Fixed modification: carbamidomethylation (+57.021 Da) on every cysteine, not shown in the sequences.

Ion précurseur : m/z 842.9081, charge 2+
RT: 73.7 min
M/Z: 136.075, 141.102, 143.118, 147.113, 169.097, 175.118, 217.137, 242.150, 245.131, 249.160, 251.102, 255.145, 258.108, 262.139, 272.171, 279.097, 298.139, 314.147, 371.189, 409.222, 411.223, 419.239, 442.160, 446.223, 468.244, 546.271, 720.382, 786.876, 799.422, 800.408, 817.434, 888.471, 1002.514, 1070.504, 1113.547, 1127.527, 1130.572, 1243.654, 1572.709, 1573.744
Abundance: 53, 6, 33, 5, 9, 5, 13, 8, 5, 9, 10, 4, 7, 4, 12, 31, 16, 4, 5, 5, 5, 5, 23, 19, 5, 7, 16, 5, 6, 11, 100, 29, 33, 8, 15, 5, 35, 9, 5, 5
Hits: {"YDYLQNAPPGFFPR": 0.99}
Chemical formula: C81H109N19O21 | Monoisotopic mass: 1683.8045 Da | Mass error: -1.7 ppm | Intensity explained: 73% | Residues whose order the peaks leave open: Y1-D2, P9-F11
Assignments: imm(Y) = 136.075 | internal AP-CO = 141.102 | internal AP = 169.097 | y_1 = 175.118 | internal LQ = 242.150 | a_2 = 251.102 | y_2-NH3 = 255.145 | y_2 = 272.171 | b_2 = 279.097 | internal QNA = 314.147 | y_7 2+ = 409.222 | y_3 = 419.239 | b_3 = 442.160 | internal PPGFF = 546.271 | y_6 = 720.382 | y_7-NH3 = 800.408 | y_7 = 817.434 | y_8 = 888.471 | y_9 = 1002.514 | y_10-NH3 = 1113.547 | y_10 = 1130.572 | y_11 = 1243.654

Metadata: The sample under study is from Homo sapiens. Recorded for this sample: clinical group: histologically normal; time: adult; material: B cells; extract: basic reversed-phase peptide fractionation; method: basic reversed-phase fractionation, LTQ Orbitrap Elite; fraction: 22. Spectra were acquired by HCD fragmentation.